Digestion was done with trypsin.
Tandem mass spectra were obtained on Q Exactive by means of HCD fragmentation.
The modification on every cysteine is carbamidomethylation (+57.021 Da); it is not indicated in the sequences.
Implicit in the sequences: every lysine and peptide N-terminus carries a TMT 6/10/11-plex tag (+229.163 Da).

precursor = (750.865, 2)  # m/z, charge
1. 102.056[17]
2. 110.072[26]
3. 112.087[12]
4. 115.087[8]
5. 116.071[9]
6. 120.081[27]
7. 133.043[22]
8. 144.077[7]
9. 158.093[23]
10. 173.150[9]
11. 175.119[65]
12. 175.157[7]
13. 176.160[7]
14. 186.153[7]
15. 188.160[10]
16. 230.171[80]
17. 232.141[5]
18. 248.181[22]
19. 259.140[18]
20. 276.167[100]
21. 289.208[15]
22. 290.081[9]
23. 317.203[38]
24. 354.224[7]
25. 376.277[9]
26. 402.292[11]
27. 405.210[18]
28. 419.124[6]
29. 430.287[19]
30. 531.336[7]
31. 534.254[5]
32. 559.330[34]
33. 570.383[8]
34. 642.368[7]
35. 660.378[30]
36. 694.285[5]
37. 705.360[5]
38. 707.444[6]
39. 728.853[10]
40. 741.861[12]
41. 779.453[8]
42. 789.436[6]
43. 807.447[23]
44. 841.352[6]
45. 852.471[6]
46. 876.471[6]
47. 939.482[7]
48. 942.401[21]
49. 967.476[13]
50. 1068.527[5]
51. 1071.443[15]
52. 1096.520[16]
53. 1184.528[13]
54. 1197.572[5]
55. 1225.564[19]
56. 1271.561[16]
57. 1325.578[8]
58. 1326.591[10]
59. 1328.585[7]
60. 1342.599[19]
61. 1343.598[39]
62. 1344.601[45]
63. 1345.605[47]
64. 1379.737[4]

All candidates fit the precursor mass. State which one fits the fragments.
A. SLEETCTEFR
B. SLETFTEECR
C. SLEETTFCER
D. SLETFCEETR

Selected: D, SLETFCEETR.

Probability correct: 99%
Fragment annotation: E immonium 102.056, R-NH3 immonium 112.087, F immonium 120.081, C(cam) immonium 133.043, y1-NH3 158.093, y1 175.119, tag ion 230.171, y2-NH3 259.140, y2 276.167, a1 289.208, internal-CE 290.081, b1 317.203, a2 402.292, y3 405.210, internal-CEE 419.124, b2 430.287, a3 531.336, y4 534.254, b3 559.330, b4-H2O 642.368, b4 660.378, y5 694.285, prec-H2O++ 741.861, a5 779.453, b5-H2O 789.436, b5 807.447, y6 841.352, a6 939.482, y7 942.401, b6 967.476, a7 1068.527, y8 1071.443, b7 1096.520, y9 1184.528, a8 1197.572, b8 1225.564